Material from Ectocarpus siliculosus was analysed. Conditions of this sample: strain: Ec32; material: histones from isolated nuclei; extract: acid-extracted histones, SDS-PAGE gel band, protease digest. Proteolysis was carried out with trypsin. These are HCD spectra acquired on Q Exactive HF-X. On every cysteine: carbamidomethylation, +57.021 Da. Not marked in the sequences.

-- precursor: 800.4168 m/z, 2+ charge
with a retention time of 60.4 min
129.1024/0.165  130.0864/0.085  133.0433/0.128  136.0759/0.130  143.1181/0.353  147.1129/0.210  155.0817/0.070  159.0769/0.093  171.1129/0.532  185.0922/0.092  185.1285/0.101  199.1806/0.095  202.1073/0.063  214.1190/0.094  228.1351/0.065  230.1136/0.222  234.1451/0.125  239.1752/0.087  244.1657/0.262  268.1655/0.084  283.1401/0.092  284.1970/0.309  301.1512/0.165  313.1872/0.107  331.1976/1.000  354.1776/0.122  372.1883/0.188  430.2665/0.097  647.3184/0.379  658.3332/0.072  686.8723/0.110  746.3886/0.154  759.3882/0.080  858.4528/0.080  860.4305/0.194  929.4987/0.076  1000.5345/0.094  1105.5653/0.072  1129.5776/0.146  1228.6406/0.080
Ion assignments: 244.1657: y(2), 230.1136: b(3), 147.1129: y(1), 372.1883: b(5), 129.1024: y(1)-H2O, 301.1512: b(4), 1129.5776: y(11), 354.1776: b(5)-H2O, 313.1872: int AAAV, 214.1190: int AAA, 1000.5345: y(10), 159.0769: b(2), 283.1401: b(4)-H2O, 130.0864: y(1)-NH3, 1228.6406: y(12), 759.3882: y(7), 858.4528: y(8), 929.4987: y(9), 658.3332: y(6)
Possible identities:
* SAAAAVEAAVTGEEVPK (99%)
Monoisotopic mass: 1598.8152 Da
Mass error: +2.4 ppm
Matched intensity: 36%
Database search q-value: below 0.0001
Protein match: Uncharacterized protein (Esi_0020_0173, D8LI03)
Precursor neutral mass: 1598.819 Da
Residues the ladder does not order: S1-A2, G12-V15